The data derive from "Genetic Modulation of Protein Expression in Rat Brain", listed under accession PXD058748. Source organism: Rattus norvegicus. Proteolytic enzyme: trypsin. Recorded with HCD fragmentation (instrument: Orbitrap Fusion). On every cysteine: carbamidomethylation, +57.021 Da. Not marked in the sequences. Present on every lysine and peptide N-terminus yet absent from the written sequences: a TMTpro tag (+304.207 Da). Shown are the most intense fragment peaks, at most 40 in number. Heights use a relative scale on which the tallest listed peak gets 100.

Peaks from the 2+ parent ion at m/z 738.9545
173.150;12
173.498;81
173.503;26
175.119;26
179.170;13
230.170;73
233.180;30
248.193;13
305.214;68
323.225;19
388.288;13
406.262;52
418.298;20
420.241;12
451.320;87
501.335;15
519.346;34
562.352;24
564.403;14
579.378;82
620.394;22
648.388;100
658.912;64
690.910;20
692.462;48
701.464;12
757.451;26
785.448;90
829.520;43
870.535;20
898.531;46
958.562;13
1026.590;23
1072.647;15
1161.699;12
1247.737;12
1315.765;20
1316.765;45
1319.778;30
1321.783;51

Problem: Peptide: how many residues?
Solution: Length: 7 residues.

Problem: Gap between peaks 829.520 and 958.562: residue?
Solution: The distance between the peaks is 129.042, which fits the residue mass of glutamate (E), 129.043.

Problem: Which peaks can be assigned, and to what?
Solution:
* 451.320 = y1
* 701.464 = y3
* 829.520 = y4
* 958.562 = y5
* 406.262 = b1
* 519.346 = b2
* 648.388 = b3
* 1026.590 = b6
* 501.335 = b2-18
* 620.394 = a3
* 305.214 = intact tag

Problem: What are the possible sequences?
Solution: TIEQIHK (0.90)

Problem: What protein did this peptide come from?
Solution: Eukaryotic translation initiation factor 4 gamma, 3 (Eif4g3, A0A8I6A378), residues 1180 to 1186 (shared; other genes: 1).

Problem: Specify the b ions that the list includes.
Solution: b1, b2, b3 and b6.

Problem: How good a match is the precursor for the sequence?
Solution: From the calculated m/z, 738.9551, an error of -0.9 ppm follows.